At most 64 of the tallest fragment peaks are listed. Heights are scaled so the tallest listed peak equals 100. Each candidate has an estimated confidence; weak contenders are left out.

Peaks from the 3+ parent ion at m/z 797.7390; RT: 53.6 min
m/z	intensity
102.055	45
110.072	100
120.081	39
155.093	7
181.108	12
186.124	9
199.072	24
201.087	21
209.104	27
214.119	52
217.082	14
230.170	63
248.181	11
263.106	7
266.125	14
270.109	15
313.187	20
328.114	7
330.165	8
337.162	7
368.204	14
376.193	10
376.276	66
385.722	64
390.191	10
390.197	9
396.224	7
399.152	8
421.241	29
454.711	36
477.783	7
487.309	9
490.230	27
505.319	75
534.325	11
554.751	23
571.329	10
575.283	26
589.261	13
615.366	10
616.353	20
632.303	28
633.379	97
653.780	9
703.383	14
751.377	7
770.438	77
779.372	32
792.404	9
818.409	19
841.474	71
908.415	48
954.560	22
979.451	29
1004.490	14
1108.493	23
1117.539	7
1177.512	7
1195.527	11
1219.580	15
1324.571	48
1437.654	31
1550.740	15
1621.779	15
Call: [TMT6plex]-C[Carbamidomethyl]GQGFEAESELIAHQEK[TMT6plex] - high
Elemental formula: C97[13C]8H165N25[15N]2O34S
Backbone bonds with an ion: 15 of 16
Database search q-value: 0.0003
From protein: Zinc finger protein 429 (LOC100693811, A0A669AW88)
Precursor neutral mass: 2390.195 Da
Order not fixed by the main ion series: G2-Q3
Peak identities: [(110.072, "immonium H"), (633.379, "y3"), (770.438, "y4"), (505.319, "y2"), (841.474, "y5"), (376.276, "y1"), (385.722, "y4^2"), (230.170, "intact tag"), (908.415, "b6"), (1324.571, "b10"), (102.055, "immonium E"), (120.081, "immonium F"), (779.372, "b5"), (1437.654, "b11"), (979.451, "b7"), (421.241, "y5^2"), (632.303, "b4"), (209.104, "internal AH"), (575.283, "b3"), (199.072, "internal ES-H2O"), (1108.493, "b8"), (954.560, "y6"), (201.087, "internal EA"), (616.353, "y3-NH3"), (1550.740, "b12"), (1621.779, "b13"), (266.125, "internal HQ"), (217.082, "internal ES"), (181.108, "internal AH-CO"), (534.325, "y7^2"), (1195.527, "b9"), (615.366, "y3-H2O"), (390.197, "b1"), (487.309, "y2-H2O"), (330.165, "internal SEL"), (477.783, "y6^2"), (337.162, "internal AHQ"), (1177.512, "b9-H2O"), (751.377, "a5")]

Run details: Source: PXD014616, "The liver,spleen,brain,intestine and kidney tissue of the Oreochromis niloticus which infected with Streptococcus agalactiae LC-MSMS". Sample organism: Oreochromis niloticus niloticus. Sample details: fraction: 5. For digestion, trypsin was used. The peptide ions were fragmented by HCD; the mass spectrometer was Q Exactive.